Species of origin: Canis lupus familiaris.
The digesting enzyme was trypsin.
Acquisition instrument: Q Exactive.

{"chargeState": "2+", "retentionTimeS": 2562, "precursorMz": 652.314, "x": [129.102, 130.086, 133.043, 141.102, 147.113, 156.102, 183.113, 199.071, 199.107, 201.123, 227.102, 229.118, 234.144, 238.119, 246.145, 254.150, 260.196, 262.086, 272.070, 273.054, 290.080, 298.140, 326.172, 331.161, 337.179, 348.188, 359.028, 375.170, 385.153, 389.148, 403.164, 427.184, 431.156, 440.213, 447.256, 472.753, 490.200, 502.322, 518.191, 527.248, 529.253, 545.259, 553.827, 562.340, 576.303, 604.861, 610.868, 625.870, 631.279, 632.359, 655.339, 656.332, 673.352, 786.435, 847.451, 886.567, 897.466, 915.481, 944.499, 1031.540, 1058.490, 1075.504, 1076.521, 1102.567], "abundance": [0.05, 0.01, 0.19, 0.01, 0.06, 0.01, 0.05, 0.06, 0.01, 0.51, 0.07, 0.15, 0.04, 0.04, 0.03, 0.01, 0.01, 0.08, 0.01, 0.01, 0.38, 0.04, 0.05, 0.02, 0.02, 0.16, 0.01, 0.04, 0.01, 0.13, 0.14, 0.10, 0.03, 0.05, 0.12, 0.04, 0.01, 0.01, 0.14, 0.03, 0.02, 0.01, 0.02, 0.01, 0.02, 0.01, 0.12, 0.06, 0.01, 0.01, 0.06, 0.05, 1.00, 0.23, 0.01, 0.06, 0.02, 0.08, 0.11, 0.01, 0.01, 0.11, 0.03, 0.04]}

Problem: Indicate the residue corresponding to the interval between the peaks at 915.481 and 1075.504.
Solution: The separation is 160.023, consistent with cysteine (C) with carbamidomethylation at residue mass 160.031.

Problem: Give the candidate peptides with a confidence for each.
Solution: DIC[Carbamidomethyl]EIPEVNSK, high, 99%

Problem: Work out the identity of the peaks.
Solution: 129.102 y1-H2O, 130.086 y1-NH3, 133.043 imm. C(cam), 147.113 y1, 199.107 int PE-CO, 201.123 a2, 227.102 int PE, 229.118 b2, 234.144 y2, 262.086 int C[Carbamidomethyl]E-CO, 272.070 int C[Carbamidomethyl]E-H2O, 290.080 int C[Carbamidomethyl]E, 326.172 int PEV, 331.161 y3-NH3, 337.179 y6++, 348.188 y3, 385.153 int IC[Carbamidomethyl]E-H2O, 389.148 b3, 403.164 int IC[Carbamidomethyl]E, 440.213 int PEVN, 447.256 y4, 490.200 a4, 518.191 b4, 527.248 int PEVNS, 529.253 y9-H2O++, 576.303 y5, 631.279 b5, 655.339 y6-H2O, 673.352 y6, 786.435 y7, 897.466 y8-H2O, 915.481 y8, 1058.490 y9-NH3, 1075.504 y9

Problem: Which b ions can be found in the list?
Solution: b2, b3, b4 and b5.

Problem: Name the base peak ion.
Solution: That peak, m/z 673.352, is y6: the last 6 residues (PEVNSK), charge 1+.

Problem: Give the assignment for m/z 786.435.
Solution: Identity of m/z 786.435: y7 - the last 7 residues (IPEVNSK), charge 1+.

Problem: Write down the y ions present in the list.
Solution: y1, y2, y3, y4, y5, y6, y7, y8 and y9.